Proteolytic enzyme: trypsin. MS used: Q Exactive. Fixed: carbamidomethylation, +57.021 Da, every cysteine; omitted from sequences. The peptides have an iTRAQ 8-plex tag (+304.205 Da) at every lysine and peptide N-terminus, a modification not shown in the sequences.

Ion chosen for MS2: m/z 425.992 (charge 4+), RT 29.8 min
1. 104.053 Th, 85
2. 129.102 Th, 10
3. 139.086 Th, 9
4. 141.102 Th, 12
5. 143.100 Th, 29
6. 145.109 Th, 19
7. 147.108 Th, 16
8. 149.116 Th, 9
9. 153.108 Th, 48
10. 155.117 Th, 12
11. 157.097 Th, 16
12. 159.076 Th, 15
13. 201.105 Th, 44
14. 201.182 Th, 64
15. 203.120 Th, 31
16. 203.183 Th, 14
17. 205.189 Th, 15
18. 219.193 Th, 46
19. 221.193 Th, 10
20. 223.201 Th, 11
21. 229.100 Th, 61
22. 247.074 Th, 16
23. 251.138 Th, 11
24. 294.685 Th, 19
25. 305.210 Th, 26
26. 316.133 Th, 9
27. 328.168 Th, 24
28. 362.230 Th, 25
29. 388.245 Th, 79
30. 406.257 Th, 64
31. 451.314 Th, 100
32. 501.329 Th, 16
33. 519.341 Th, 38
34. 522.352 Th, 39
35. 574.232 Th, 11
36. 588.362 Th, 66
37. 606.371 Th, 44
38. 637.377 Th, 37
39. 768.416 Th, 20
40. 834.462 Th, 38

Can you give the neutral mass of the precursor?
Result 1699.939 Da; calc: (m/z − 1.00728) × 4.

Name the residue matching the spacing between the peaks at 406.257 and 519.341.
Measured gap 113.084 versus residue mass 113.084: a match to leucine or isoleucine (L/I).

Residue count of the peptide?
It has 10 residues.

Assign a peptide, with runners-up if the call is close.
TISPMVMDAK (99%)

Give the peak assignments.
104.053 immonium M; 201.105 PM-CO internal; 229.100 PM internal; 247.074 MD internal; 305.210 whole tag; 316.133 SPM internal; 328.168 PMV internal; 406.257 b1; 451.314 y1; 501.329 b2-H2O; 519.341 b2; 522.352 y2; 574.232 PMVMD internal; 588.362 b3-H2O; 606.371 b3; 637.377 y3; 768.416 y4; 834.462 b5